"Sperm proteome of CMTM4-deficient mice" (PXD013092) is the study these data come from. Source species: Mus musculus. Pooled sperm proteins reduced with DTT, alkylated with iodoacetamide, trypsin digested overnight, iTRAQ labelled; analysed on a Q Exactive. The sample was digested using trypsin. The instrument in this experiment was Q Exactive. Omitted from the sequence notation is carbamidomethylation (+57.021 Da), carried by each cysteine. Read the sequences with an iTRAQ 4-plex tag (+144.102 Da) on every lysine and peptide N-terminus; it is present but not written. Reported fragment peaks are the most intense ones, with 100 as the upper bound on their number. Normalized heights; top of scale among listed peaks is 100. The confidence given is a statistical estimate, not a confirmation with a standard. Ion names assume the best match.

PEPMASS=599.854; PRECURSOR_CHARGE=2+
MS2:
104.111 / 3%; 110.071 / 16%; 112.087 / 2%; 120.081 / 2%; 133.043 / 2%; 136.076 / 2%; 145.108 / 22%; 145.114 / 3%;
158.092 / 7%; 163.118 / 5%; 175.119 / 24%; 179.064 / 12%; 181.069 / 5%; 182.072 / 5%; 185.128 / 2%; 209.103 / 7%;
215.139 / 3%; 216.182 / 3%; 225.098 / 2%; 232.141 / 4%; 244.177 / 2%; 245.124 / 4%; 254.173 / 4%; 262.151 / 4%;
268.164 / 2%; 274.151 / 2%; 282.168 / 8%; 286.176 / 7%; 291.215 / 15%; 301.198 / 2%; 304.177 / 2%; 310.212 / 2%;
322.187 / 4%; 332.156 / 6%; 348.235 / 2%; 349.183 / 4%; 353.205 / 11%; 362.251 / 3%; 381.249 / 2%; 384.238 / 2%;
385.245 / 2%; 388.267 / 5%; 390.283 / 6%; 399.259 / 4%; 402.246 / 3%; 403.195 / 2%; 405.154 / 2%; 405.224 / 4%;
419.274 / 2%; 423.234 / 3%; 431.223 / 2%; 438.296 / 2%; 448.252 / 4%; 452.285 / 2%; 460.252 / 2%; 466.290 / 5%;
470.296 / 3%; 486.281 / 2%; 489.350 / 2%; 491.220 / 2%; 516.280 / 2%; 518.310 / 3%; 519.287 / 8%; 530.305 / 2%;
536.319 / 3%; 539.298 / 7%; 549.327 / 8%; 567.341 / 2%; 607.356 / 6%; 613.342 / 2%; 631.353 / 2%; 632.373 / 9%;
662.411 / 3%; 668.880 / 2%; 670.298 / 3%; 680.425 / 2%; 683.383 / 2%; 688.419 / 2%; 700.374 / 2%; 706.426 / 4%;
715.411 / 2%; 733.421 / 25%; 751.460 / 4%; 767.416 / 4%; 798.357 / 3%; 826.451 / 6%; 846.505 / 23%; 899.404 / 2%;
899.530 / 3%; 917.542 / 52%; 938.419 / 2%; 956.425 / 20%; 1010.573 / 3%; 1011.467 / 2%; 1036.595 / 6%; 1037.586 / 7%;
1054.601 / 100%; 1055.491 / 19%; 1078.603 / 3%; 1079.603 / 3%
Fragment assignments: 175.119 y(1), 262.151 y(2), 349.183 y(3), 448.252 y(4), 519.287 y(5), 632.373 y(6), 733.421 y(7), 846.505 y(8), 917.542 y(9), 282.168 b(1), 353.205 b(2), 466.290 b(3), 567.341 b(4), 680.425 b(5), 751.460 b(6), 158.092 y(1)-NH3, 245.124 y(2)-NH3, 332.156 y(3)-NH3, 431.223 y(4)-NH3, 715.411 y(7)-H2O, 899.530 y(9)-H2O, 549.327 b(4)-H2O, 662.411 b(5)-H2O, 254.173 a(1), 438.296 a(3), 268.164 AIT-H2O internal, 286.176 AIT internal, 385.245 TIAV internal, 399.259 AITI internal, 110.071 imm(H), 112.087 imm(R-NH3), 145.108 intact tag
Match: HAITIAVSSR - 99%
PTMs: only the fixed ones | Formula: C49[13C]3H91N16[15N]O15 | Share of listed intensity explained: 44% | Bond coverage: 9 of 9 | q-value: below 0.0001 | Species: Mus musculus | Precursor neutral mass: 1197.693 Da | Stretches of unproven order: none